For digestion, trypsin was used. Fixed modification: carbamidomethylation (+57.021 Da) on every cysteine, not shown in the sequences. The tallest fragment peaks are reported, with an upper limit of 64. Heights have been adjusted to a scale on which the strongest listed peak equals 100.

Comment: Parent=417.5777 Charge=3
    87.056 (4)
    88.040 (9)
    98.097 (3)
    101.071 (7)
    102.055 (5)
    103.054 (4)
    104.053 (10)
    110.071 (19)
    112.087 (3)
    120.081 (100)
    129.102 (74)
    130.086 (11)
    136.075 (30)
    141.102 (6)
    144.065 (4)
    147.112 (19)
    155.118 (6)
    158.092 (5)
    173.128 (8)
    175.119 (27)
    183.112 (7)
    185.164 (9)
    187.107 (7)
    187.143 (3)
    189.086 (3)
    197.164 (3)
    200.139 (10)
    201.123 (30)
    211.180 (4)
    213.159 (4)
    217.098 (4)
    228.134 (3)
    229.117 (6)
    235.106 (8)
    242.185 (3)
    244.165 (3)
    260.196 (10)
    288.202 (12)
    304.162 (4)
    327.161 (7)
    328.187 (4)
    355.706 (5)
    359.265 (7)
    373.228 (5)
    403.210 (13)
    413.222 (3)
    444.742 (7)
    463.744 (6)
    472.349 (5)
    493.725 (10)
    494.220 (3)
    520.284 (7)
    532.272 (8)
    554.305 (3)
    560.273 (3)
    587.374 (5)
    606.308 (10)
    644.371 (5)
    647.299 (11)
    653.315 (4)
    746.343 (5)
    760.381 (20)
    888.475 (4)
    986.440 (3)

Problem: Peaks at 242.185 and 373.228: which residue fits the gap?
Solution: That is a gap of 131.043, so it matches methionine (M) (residue mass 131.040).

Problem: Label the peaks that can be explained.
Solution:
147.112: y1 +K
260.196: y2 +I
359.265: y3 +V
472.349: y4 +I
587.374: y5 +D
242.185: b2 +KL
373.228: b3 +M
129.102: y1-H2O
130.086: y1-NH3
88.040: imm(D)
101.071: imm(Q)
104.053: imm(M)
136.075: imm(Y)

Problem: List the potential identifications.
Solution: KLMQYDIVIK
How sure: 99%

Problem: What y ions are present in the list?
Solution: y1, y2, y3, y4 and y5.

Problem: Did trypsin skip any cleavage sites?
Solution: Missed cleavages: 1; C-terminal to K1.

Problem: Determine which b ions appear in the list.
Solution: b2 and b3.